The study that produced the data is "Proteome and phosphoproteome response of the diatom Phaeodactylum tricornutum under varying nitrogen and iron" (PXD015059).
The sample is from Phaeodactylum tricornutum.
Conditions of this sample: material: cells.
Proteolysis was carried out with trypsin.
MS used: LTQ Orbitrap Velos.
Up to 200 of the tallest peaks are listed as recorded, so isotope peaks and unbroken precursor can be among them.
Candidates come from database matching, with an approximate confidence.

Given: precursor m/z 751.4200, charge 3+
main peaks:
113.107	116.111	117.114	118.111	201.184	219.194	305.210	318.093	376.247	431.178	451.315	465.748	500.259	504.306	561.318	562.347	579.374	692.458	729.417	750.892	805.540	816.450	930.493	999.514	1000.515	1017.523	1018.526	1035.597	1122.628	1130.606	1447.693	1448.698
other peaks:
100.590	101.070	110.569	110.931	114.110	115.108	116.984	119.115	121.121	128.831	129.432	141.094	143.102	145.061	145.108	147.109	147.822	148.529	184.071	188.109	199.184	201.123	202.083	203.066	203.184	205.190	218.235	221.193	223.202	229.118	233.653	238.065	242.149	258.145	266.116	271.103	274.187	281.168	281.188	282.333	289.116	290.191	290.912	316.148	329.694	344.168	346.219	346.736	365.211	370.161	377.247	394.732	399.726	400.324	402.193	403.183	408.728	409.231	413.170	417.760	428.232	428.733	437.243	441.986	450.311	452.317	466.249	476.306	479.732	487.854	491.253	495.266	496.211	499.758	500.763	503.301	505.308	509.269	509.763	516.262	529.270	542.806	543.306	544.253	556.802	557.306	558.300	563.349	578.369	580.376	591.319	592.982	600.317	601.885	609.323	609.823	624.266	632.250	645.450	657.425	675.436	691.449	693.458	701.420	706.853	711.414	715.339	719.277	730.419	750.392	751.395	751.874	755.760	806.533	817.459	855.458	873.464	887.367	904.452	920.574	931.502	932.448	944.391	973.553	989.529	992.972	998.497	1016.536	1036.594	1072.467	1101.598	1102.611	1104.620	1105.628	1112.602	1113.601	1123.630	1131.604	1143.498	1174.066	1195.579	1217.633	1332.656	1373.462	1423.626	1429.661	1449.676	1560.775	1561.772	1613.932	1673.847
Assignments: y1 at 451.315, y2 at 579.374, y2 2+ at 290.191, y3 at 692.458, y3 2+ at 346.736, y4 at 805.540, y5 at 920.574, y6 at 1035.597, y7 at 1122.628, b1 at 376.247, b2 at 504.306, b5 at 729.417, b6 at 816.450, b7 at 873.464, b8 at 930.493, b9 at 1017.523, b10 at 1130.606, b11 at 1217.633, b12 at 1332.656, b13 at 1447.693, b14 at 1560.775, b15 at 1673.847, y2-NH3 at 562.347, y3-NH3 at 675.436, y7-H2O at 1104.620, b5-H2O at 711.414, b7-H2O at 855.458, b9-H2O at 999.514, b10-H2O at 1112.602, a2 at 476.306, a5 at 701.420, a9 at 989.529, a10 at 1102.611, int(SG) at 145.061, int(SGG-H2O) at 184.071, int(SI) at 201.123, int(SGG) at 202.083, int(SD) at 203.066, int(DL) at 229.118, int(LQ) at 242.149, int(GSI) at 258.145, int(ISD) at 316.148, int(SDD) at 318.093, int(SISD) at 403.183, int(ISDD) at 431.178, imm. Q at 101.070, cleaved tag at 305.210, reporter at 113.107, reporter at 114.110, reporter at 115.108, reporter at 116.111, reporter at 117.114, reporter at 118.111, reporter at 119.115, reporter at 121.121, b1 M+1 at 377.247, y1 M+1 at 452.317, b2 M+1 at 505.308, y2-NH3 M+1 at 563.349, y2 M+1 at 580.376, y3 M+1 at 693.458, b5 M+1 at 730.419, b6 M+1 at 817.459, b8 M+1 at 931.502, b9-H2O M+1 at 1000.515, b9 M+1 at 1018.526, y6 M+1 at 1036.594, y7-H2O M+1 at 1105.628, b10-H2O M+1 at 1113.601, y7 M+1 at 1123.630, b10 M+1 at 1131.604, b13 M+1 at 1448.698, b14 M+1 at 1561.772
Best match: [+304.2054]-AQGPASGGSISDDLLQK[+304.2054]
How sure: secure, 99%
Modified residues: an iTRAQ 8-plex tag on the N-terminus and an iTRAQ 8-plex tag on K17; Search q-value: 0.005; Taxon: Phaeodactylum tricornutum